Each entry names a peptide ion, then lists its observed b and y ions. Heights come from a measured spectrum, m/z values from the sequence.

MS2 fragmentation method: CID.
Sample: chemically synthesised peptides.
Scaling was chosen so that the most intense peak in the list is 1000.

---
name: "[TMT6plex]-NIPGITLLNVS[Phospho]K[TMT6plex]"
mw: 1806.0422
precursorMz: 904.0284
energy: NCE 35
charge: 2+
mass_to_charge: [1463.844, 1431.781, 1350.760, 1264.783, 1253.707, 1196.685, 1165.714, 1083.601, 1051.671, 982.554, 938.587, 869.469, 825.503, 756.385, 732.425, 724.456, 675.883, 642.343, 627.357, 611.371, 598.846, 554.350, 543.274, 542.304, 491.780, 457.297, 376.276, 344.213]
ab: [129, 177, 548, 161, 693, 65, 210, 129, 355, 129, 709, 387, 774, 484, 371, 435, 258, 161, 129, 65, 81, 48, 210, 65, 32, 1000, 951, 306]
label: ["y11", "b11", "y10", "b10", "y9", "y8", "b9", "y7", "b8", "y6", "b7", "y5", "b6", "y4", "y11^2", "b5", "y10^2", "y3", "y9^2", "b4", "y8^2", "b3", "y2", "y7^2", "y6^2", "b2", "y1", "b1"]

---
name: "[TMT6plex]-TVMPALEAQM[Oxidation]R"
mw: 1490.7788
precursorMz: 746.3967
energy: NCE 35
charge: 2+
mass_to_charge: [1062.507, 971.543, 931.467, 561.327, 521.250, 430.286]
ab: [250, 500, 750, 1000, 500, 500]
label: ["y9", "b7", "y8", "b3", "y4", "b2"]

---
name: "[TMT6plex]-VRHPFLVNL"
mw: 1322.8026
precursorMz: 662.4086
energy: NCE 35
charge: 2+
mass_to_charge: [1078.672, 995.578, 979.604, 866.520, 839.477, 702.419, 622.399, 605.366, 596.861, 539.840, 490.306, 485.340, 458.297, 433.764, 420.242, 360.229, 345.213, 329.239, 246.145]
ab: [110, 50, 90, 50, 30, 90, 170, 680, 790, 1000, 740, 100, 20, 320, 50, 20, 20, 30, 30]
label: ["b7", "y8", "b6", "b5", "y7", "y6", "b3", "y5", "b8^2", "b7^2", "b6^2", "b2", "y4", "b5^2", "y7^2", "b4^2", "y3", "b1", "y2"]